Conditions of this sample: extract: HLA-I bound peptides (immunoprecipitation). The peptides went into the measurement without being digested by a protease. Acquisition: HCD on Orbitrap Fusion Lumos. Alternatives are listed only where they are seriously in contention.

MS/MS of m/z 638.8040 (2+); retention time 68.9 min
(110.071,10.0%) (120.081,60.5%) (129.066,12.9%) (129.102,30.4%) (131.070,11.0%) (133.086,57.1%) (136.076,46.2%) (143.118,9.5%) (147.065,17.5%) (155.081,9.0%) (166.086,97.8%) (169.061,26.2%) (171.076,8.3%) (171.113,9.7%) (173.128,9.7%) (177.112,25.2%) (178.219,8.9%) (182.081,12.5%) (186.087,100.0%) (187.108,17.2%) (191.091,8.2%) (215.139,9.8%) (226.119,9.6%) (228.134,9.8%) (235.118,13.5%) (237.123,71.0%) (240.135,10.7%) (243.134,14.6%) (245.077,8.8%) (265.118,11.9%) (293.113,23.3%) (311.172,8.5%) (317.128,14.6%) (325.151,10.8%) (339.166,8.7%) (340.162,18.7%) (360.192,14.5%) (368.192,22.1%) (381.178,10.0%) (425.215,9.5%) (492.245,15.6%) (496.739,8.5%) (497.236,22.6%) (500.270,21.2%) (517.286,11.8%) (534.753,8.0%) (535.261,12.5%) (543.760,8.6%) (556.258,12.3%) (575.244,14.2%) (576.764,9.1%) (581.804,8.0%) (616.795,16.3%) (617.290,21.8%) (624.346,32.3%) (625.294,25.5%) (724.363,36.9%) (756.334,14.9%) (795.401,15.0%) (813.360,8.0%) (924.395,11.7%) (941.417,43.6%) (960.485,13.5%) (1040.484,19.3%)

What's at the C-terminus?
The residue is phenylalanine (F).

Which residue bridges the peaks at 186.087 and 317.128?
Peak-to-peak difference 131.041; matches methionine (M), residue mass 131.040.

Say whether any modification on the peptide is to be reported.
Negative.

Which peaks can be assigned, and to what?
120.081: imm F
166.086: y1
169.061: b2-17
186.087: b2
228.134: GAV internal
237.123: y2
240.135: PAA internal
317.128: b3
368.192: PAAQ internal
497.236: PAAQE internal
556.258: b6
813.360: b8
924.395: b10-17
941.417: b10
960.485: y10
1040.484: b11

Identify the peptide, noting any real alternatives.
GQMPAAQEGAVAF (99%)

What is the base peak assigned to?
mz=186.087; ion=b2; description=the first 2 residues (GQ), charge 1+

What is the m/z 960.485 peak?
m/z 960.485 is identified as y10, representing the last 10 residues (PAAQEGAVAF), charge 1+.

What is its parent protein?
Tapasin (TAPBP, O15533), residues 226 to 238.